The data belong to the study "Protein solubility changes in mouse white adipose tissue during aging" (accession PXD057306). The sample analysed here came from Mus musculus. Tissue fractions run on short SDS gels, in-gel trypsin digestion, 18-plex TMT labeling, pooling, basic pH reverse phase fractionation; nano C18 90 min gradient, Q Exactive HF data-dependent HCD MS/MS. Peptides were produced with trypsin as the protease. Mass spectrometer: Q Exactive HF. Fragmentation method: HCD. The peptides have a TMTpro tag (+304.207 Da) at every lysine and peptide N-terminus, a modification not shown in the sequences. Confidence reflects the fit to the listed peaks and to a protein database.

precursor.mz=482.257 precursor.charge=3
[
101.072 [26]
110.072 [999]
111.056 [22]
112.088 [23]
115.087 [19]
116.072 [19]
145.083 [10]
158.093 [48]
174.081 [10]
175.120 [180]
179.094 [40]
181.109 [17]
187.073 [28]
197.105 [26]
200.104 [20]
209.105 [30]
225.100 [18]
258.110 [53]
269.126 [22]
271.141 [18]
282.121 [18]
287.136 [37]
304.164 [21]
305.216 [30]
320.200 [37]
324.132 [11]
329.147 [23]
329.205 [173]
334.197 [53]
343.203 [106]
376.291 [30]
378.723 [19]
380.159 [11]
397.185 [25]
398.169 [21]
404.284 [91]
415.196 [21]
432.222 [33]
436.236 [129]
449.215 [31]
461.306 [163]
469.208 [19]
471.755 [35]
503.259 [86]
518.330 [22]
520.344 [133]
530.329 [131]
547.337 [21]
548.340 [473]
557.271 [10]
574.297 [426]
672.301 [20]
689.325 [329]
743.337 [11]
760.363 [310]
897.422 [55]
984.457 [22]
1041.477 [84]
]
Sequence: VGSHADAAQER
Probability correct: 0.99
Modified residues: only the fixed ones; Calculated mass: 1443.7391 Da; Backbone bonds with an ion: 10 of 10; Protein's organism: Mus musculus; Observed mass: 1443.749 Da
Assigned peaks: {"101.072": "immonium Q", "110.072": "immonium H", "112.088": "immonium R-NH3", "158.093": "y1-NH3", "175.120": "y1", "181.109": "internal-HA-CO", "187.073": "internal-AD", "197.105": "internal-SH-CO", "200.104": "internal-AQ", "209.105": "internal-HA", "225.100": "internal-SH", "258.110": "internal-QE", "271.141": "internal-AAQ", "282.121": "internal-GSH", "287.136": "y2-NH3", "304.164": "y2", "305.216": "cleaved tag", "324.132": "internal-HAD", "329.147": "internal-AQE", "334.197": "b4-H2O++", "343.203": "b4++", "376.291": "a1", "378.723": "b5++", "404.284": "b1", "415.196": "y3-NH3", "432.222": "y3", "436.236": "b6++", "449.215": "y8++", "461.306": "b2", "471.755": "b7++", "503.259": "y4", "520.344": "a3", "530.329": "b3-H2O", "548.340": "b3", "557.271": "y5-NH3", "574.297": "y5", "672.301": "y6-NH3", "689.325": "y6", "743.337": "y7-NH3", "760.363": "y7", "897.422": "y8", "984.457": "y9", "1041.477": "y10"}